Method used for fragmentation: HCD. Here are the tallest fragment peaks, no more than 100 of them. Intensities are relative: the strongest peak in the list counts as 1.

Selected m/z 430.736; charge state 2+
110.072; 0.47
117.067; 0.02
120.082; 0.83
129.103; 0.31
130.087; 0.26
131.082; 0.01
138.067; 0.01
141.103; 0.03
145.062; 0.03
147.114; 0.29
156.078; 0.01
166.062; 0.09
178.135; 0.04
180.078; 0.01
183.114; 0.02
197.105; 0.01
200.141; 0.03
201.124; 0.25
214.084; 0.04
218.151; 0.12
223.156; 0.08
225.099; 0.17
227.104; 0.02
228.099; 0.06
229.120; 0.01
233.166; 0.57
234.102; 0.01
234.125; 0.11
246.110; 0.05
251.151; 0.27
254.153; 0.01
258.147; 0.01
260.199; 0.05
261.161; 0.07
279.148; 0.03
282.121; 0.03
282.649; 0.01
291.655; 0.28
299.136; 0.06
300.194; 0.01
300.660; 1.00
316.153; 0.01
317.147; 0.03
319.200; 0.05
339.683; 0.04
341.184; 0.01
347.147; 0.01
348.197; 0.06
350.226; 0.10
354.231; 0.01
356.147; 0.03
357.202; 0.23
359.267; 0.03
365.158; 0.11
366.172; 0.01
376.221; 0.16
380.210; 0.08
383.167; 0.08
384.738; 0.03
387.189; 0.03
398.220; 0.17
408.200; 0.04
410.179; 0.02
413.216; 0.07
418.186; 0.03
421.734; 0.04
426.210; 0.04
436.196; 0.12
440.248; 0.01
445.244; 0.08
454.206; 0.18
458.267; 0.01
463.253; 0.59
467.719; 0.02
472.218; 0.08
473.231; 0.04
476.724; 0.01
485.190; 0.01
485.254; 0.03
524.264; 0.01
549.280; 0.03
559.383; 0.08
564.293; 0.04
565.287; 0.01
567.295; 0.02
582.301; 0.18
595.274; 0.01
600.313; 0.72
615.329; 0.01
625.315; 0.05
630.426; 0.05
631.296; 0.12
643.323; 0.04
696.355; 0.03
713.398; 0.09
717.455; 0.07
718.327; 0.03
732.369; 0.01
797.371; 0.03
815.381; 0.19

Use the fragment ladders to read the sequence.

Given a precursor m/z of 430.736 and a charge of 2+, the neutral mass equals 859.457 Da.

y ladder as read from the C-terminus, with water plus a proton (19.018) as the base:
y1 147.114: +128.096 = K
y2 218.151: +71.037 = A
y3 319.200: +101.049 = T
y4 376.221: +57.021 = G
y5 463.253: +87.032 = S
y6 600.313: +137.060 = H
y7 713.398: +113.085 = L/I
MH+ minus the last y ion: 147.07 = F

In the b series, reading runs from the N-terminus and begins at a proton (1.007):
b2 261.161: +260.154 = a mass that would fit F + L/I
b3 398.220: +137.059 = H
b4 485.254: +87.034 = S
b6 643.323: +158.069 = a mass that would fit A + S, or G + T
Remainder from the last b ion to MH+ minus water: 199.13 = a mass that would fit A + K

Matched peptide: FLHSGTAK. Calculated mass: 859.455 Da. The ladders do not distinguish L from I.

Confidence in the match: 0.99
Fragment annotation: imm(H) = 110.072; int. SG-CO = 117.067; imm(F) = 120.082; y1-H2O = 129.103; y1-NH3 = 130.087; int. SG = 145.062; y1 = 147.114; int. HS-CO = 197.105; y2-H2O = 200.141; y2-NH3 = 201.124; y2 = 218.151; int. LH-CO = 223.156; int. HS = 225.099; int. SGT-H2O = 228.099; a2 = 233.166; b4-H2O 2+ = 234.125; int. SGT = 246.110; int. LH = 251.151; b2 = 261.161; int. HSG = 282.121; y6-H2O 2+ = 291.655; y6 2+ = 300.660; int. SGTA = 317.147; y3 = 319.200; y7-H2O 2+ = 348.197; y7 2+ = 357.202; y4 = 376.221; b3-H2O = 380.210; int. HSGT = 383.167; b3 = 398.220; parent-H2O 2+ = 421.734; y5-H2O = 445.244; y5 = 463.253; b4 = 485.254; b5-H2O = 524.264; y6-H2O = 582.301; y6 = 600.313; a6 = 615.329; b6-H2O = 625.315; b6 = 643.323; b7-H2O = 696.355; y7 = 713.398